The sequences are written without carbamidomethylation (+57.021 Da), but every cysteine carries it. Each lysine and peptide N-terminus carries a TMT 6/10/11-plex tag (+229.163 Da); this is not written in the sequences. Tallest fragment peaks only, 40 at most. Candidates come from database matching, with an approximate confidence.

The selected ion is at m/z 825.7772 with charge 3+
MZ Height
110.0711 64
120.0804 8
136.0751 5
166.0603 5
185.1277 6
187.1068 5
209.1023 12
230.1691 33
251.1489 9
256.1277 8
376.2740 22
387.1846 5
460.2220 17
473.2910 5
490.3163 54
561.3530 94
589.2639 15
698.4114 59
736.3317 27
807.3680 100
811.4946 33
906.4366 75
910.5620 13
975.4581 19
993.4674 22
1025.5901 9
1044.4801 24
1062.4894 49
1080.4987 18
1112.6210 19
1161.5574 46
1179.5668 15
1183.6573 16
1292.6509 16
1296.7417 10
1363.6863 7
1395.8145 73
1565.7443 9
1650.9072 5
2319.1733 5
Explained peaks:
- 110.0711: imm. H
- 120.0804: imm. F
- 185.1277: int. LA
- 187.1068: int. VS
- 209.1023: int. HA
- 230.1691: whole tag
- 251.1489: int. IH
- 376.2740: y1+
- 387.1846: int. LASD
- 460.2220: b2+
- 473.2910: y2-NH3+
- 490.3163: y2+
- 561.3530: y3+
- 589.2639: b3+
- 698.4114: y4+
- 736.3317: b4+
- 807.3680: b5+
- 811.4946: y5+
- 906.4366: b6+
- 910.5620: y6+
- 975.4581: b7-H2O+
- 993.4674: b7+
- 1025.5901: y7+
- 1062.4894: b8-H2O+
- 1080.4987: b8+
- 1112.6210: y8+
- 1161.5574: b9-H2O+
- 1179.5668: b9+
- 1183.6573: y9+
- 1292.6509: b10+
- 1296.7417: y10+
- 1363.6863: b11+
- 1395.8145: y11+
- 1565.7443: b13+
Proposed peptides: {"DDEFAVSSVLASDVIHANK": "confident"}
Modifications: only the fixed ones
Formula: C103[13C]8H177N25[15N]2O36
Share of listed intensity explained: 95%
Cleavages seen: 17 of 18
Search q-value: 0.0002
Protein match: PH domain-containing protein (NEMVEDRAFT_v1g6605, A7TAW8)
Organism: Nematostella vectensis
Residues whose order the peaks leave open: D1-D2

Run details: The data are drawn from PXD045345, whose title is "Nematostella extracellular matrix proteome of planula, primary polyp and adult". This sample is of Nematostella vectensis origin. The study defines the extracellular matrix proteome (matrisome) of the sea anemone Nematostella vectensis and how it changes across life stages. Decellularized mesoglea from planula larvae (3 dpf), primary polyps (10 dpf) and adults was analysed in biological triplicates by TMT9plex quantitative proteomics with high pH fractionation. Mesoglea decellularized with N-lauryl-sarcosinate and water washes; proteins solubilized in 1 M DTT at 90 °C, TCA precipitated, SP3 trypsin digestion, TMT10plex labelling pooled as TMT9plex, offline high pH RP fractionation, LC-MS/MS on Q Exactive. Conditions of this sample: material: decellularized mesoglea (extracellular matrix). The protein sample was treated with trypsin for digestion. Instrument: Q Exactive.